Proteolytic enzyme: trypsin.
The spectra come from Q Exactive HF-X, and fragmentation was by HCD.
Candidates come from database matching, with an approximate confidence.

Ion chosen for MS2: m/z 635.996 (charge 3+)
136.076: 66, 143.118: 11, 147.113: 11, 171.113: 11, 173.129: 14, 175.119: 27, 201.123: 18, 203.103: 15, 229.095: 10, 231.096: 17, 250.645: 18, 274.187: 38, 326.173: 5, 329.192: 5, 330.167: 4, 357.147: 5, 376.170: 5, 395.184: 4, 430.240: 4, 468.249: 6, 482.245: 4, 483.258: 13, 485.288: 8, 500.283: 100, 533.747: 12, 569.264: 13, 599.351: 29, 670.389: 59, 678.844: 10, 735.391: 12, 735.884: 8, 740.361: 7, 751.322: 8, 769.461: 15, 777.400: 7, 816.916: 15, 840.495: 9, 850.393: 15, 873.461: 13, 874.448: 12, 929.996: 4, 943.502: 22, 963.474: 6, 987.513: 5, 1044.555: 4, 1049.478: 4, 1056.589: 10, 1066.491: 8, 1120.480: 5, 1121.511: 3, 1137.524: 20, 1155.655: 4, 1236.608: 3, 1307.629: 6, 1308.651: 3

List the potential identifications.
NNQWAHVICAVAVPEVR 99%

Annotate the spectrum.
143.12 -> int(AV-CO), 171.11 -> int(AV), 175.12 -> y1, 229.10 -> b2, 250.65 -> y4++, 274.19 -> y2, 326.17 -> int(VPE), 357.15 -> b3, 376.17 -> b6++, 395.18 -> int(WAH), 482.25 -> b8++, 483.26 -> y4-NH3, 500.28 -> y4, 533.75 -> b9++, 569.26 -> b10++, 599.35 -> y5, 670.39 -> y6, 751.32 -> b6, 769.46 -> y7, 840.50 -> y8, 850.39 -> b7, 943.50 -> y9, 963.47 -> b8, 1056.59 -> y10, 1066.49 -> b9, 1137.52 -> b10, 1155.66 -> y11, 1236.61 -> b11, 1307.63 -> b12

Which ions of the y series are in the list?
y1, y2, y4, y5, y6, y7, y8, y9, y10 and y11.

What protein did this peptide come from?
Lysine-specific demethylase 4C (Kdm4c, Q8VCD7), residues 768 to 784.